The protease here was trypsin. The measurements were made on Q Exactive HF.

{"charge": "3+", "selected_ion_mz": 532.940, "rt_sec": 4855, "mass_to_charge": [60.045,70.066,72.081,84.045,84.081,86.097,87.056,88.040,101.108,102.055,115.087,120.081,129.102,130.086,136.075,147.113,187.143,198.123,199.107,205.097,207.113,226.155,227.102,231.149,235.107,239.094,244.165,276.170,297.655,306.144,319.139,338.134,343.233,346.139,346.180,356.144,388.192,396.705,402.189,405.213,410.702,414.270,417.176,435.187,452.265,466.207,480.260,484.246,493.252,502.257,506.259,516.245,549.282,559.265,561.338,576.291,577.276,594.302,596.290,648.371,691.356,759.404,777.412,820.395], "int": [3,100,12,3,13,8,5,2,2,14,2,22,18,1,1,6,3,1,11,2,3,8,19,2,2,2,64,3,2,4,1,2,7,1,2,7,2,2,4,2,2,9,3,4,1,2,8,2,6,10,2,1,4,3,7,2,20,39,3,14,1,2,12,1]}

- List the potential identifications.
  KFGFNPEESFAVPK [99%]

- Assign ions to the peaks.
    60.05 immonium S
  70.07 immonium P
  72.08 immonium V
  84.05 immonium E-H2O
  84.08 immonium K-NH3
  87.06 immonium N
  101.11 a1+
  102.06 immonium E
  120.08 immonium F
  129.10 y1-H2O+
  130.09 y1-NH3+
  147.11 y1+
  199.11 int(PE-CO)
  205.10 int(FG)
  207.11 int(SF-CO)
  226.16 y2-H2O+
  227.10 int(PE)
  235.11 int(SF)
  244.17 y2+
  276.17 b2+
  297.66 b5++
  306.14 int(SFA)
  319.14 int(GFN)
  338.13 int(PEE-H2O)
  343.23 y3+
  346.18 b6++
  356.14 int(PEE)
  402.19 b7-NH3++
  405.21 int(SFAV)
  410.70 b7++
  414.27 y4+
  435.19 int(ESFA)
  452.27 a4+
  466.21 int(FGFN)
  480.26 b4+
  493.25 y9-H2O++
  502.26 y9++
  561.34 y5+
  576.29 b5-H2O+
  577.28 b5-NH3+
  594.30 b5+
  648.37 y6+
  691.36 b6+
  759.40 y7-H2O+
  777.41 y7+
  820.40 b7+